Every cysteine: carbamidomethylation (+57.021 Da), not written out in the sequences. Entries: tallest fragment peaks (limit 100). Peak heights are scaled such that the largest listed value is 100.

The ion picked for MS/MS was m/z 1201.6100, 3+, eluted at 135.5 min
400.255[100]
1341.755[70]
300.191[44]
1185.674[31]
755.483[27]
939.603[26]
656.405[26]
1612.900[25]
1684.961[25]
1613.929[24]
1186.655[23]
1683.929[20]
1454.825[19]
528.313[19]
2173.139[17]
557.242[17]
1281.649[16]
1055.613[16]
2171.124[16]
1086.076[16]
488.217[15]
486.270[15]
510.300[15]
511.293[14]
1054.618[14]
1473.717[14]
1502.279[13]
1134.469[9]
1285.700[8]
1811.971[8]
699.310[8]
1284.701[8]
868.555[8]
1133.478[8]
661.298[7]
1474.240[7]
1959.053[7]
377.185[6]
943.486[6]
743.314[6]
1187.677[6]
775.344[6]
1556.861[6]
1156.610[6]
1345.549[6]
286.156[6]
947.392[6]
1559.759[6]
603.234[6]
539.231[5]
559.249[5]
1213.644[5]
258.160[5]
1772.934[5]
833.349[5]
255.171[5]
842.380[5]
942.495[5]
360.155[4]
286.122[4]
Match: TVVWNGPMGVFEN[Deamidated]PDFQAGTIGVMDAIVKQPGVK [0.75]; alternatively TVVWNGPMGVFENPDFQAGTIGVMDAIVKQPGVK isolated at M+1 [0.10]; alternatively TVVWN[Deamidated]GPMGVFENPDFQAGTIGVMDAIVKQPGVK [0.05]
Source protein: Phosphoglycerate kinase (pgk, Q8DVV2)
Position in protein: 316-349
Species: Streptococcus mutans
Measured neutral mass: 3601.808 Da
Annotation (top candidate):
ion	m/z
internal VW-CO	258.160
internal GPM	286.122
internal VW	286.156
b3	300.191
internal PDF	360.155
y4	400.255
b4	486.270
y5-NH3	511.293
y5	528.313
internal PDFQA	559.249
y6	656.405
internal PMGVFE	661.298
y7	755.483
y8	868.555
y9	939.603
y10	1054.618
y10 iso1	1055.613
y21^2	1086.076
y11	1185.674
y24^2	1281.649
y13	1341.755
y14	1454.825
y28^2	1473.717
y29^2	1502.279
y16	1612.900
y17	1683.929
y18	1811.971
y19	1959.053
y21	2171.124

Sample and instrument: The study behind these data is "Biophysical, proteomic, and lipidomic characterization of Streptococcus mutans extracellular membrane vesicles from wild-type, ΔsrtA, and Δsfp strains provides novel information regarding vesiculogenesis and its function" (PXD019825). In terms of species, the sample is from Streptococcus mutans serotype C. Sample details: material: cytoplasmic membrane; medium: Terleckyj defined medium; genotype: sfp deletion. Protease used: trypsin. Instrument = Q Exactive HF.